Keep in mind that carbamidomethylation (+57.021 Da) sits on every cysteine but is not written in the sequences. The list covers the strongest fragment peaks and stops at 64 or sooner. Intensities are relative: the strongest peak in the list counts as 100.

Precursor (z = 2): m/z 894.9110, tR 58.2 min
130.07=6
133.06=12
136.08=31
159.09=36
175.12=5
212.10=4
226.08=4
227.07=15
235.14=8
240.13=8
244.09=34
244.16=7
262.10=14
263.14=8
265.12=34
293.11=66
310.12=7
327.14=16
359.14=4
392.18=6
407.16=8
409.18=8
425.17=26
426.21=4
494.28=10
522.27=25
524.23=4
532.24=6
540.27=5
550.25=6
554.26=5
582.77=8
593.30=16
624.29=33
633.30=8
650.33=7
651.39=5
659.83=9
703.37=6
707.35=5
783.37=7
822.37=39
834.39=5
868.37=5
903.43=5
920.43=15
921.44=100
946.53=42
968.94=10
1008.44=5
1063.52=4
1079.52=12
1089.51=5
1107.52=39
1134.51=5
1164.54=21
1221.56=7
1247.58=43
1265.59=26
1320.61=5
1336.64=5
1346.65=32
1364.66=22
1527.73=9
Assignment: VGDHIAGGDVWGTVYEN
How sure: very high
Mods: none | Molecular formula: C79H113N21O27 | Mass error: -2.3 ppm | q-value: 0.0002 | Taxon: Sordaria macrospora | Measured neutral mass: 1787.807 Da
Interpreted peaks:
133.06 y1
136.08 Imm-Y
159.09 Imm-W
235.14 int VY-CO
244.09 y2-H2O
262.10 y2
263.14 int VY
265.12 int YE-CO
293.11 int YE
310.12 int GDH
392.18 int VYE
407.16 y3-H2O
409.18 b4
425.17 y3
522.27 b5
524.23 y4
554.26 b11++
582.77 b12++
593.30 b6
624.29 b13-H2O++
633.30 b13++
650.33 b7
707.35 b8
822.37 b9
903.43 b10-H2O
921.44 b10
1079.52 a11
1089.51 b11-H2O
1107.52 b11
1164.54 b12
1247.58 b13-H2O
1265.59 b13
1346.65 b14-H2O
1364.66 b14
1527.73 b15

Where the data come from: The sample was obtained from Sordaria macrospora. The sample: strain: R19027 (wild type); genotype: wild type; genome: PRJNA391581; material: mycelium; time: 7 days; medium: BMM liquid medium; method: trypsin digestion, pH 8. Cleaved with trypsin.